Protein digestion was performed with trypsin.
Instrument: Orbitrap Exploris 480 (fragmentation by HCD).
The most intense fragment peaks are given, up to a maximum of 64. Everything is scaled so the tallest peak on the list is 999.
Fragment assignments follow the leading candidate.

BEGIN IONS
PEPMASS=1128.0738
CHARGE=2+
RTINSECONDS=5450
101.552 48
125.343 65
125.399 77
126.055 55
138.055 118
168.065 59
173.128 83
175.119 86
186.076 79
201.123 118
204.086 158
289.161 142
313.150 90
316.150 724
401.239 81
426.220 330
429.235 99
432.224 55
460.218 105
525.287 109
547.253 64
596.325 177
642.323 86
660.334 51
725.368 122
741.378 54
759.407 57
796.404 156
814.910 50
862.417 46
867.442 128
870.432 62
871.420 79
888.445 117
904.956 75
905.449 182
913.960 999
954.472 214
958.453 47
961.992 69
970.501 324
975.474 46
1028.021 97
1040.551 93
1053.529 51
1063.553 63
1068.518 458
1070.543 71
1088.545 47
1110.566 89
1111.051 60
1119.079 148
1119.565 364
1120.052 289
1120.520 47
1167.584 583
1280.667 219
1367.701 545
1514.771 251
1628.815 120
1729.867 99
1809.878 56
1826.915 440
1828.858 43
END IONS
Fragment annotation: 175.119 -> y1, 289.161 -> y2, 426.220 -> y3, 525.287 -> y4, 596.325 -> y5, 725.368 -> y6, 796.404 -> y7, 867.442 -> y8, 954.472 -> y9, 1068.518 -> y10, 1167.584 -> y11, 1280.667 -> y12, 1367.701 -> y13, 1514.771 -> y14, 1628.815 -> y15, 814.910 -> y15^2, 1729.867 -> y16, 1826.915 -> y17, 913.960 -> y17^2, 970.501 -> y18^2, 1028.021 -> y19^2, 201.123 -> b2, 316.150 -> b3, 429.235 -> b4, 741.378 -> b7, 888.445 -> b8, 975.474 -> b9, 1809.878 -> y17-NH3, 904.956 -> y17-H2O^2, 905.449 -> y17-NH3^2, 961.992 -> y18-NH3^2, 870.432 -> b8-H2O, 871.420 -> b8-NH3, 958.453 -> b9-NH3, 1070.543 -> b10-H2O, 173.128 -> a2, 401.239 -> a4, 1119.565 -> precursor-NH3^2, 313.150 -> internal PTN, 460.218 -> internal PTNF, 547.253 -> internal PTNFS, 660.334 -> internal PTNFSI
Suggested sequence: SLDLPTNFSIVNSAAEAVHNR
Reliability: 0.99
Elemental formula: C97H155N29O33; Error: -0.5 ppm; Cleavages seen: 19 of 20; Measured neutral mass: 2254.133 Da